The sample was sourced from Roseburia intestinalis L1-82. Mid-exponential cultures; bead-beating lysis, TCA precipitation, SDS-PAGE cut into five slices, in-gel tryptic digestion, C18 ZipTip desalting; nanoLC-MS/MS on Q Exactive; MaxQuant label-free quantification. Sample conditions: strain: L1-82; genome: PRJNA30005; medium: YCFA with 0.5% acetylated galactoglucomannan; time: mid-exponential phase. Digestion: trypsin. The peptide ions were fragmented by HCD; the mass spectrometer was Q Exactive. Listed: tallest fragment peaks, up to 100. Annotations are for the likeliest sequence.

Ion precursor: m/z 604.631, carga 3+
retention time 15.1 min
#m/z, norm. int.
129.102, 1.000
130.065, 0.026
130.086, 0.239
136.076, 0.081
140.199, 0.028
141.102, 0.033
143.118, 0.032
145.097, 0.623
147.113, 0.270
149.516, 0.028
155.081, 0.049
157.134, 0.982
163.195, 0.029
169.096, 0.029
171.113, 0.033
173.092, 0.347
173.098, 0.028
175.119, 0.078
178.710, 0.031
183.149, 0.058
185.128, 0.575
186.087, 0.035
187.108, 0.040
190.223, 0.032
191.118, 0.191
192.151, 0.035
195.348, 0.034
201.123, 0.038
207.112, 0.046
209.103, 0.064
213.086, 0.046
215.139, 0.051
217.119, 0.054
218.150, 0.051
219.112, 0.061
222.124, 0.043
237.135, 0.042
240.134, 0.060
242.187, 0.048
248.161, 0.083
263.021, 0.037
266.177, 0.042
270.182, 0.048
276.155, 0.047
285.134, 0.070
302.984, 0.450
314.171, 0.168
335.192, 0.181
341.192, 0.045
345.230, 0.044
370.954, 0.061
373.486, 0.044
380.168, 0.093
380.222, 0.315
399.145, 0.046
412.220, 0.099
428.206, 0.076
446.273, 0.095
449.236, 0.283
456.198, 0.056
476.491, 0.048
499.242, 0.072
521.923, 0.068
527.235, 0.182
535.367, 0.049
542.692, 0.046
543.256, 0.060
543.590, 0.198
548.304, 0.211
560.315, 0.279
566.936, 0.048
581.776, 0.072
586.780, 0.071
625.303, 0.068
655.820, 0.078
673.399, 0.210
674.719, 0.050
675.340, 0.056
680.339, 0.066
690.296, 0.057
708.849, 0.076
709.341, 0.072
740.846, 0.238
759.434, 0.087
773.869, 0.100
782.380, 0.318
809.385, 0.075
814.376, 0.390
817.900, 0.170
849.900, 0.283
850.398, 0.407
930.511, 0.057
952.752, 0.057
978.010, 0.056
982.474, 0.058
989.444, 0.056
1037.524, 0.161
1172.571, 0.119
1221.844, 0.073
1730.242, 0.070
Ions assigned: y1 = 147.113, y2 = 248.161, y3 = 335.192, y4 = 449.236, y5 = 548.304, y7++ = 412.220, y10 = 1172.571, y10++ = 586.780, y13++ = 740.846, y14++ = 814.376, y14+++ = 543.256, y15++ = 849.900, y15+++ = 566.936, b2 = 185.128, b9 = 989.444, y1-H2O = 129.102, y1-NH3 = 130.086, y7-CH4SO = 759.434, y7-CH4SO++ = 380.222, y9-CH4SO = 1037.524, y13-CH4SO++ = 708.849, y14-CH4SO++ = 782.380, y15-CH4SO++ = 817.900, a2 = 157.134, GNHA internal = 380.168, FGNH internal = 456.198, immonium Y = 136.076, y15++ isotope = 850.398
First choice: LAFGNHAYDM(ox)KVNSTK
How sure: 0.99
Modified residues: oxidation on M10
Calculated monoisotopic mass: 1810.8672 Da
Explained intensity: 54%
From protein: 3-oxoacyl-[acyl-carrier-protein] synthase 2 (fabF, A0AAQ2Z629)
Protein positions: 319-334
Species: Roseburia intestinalis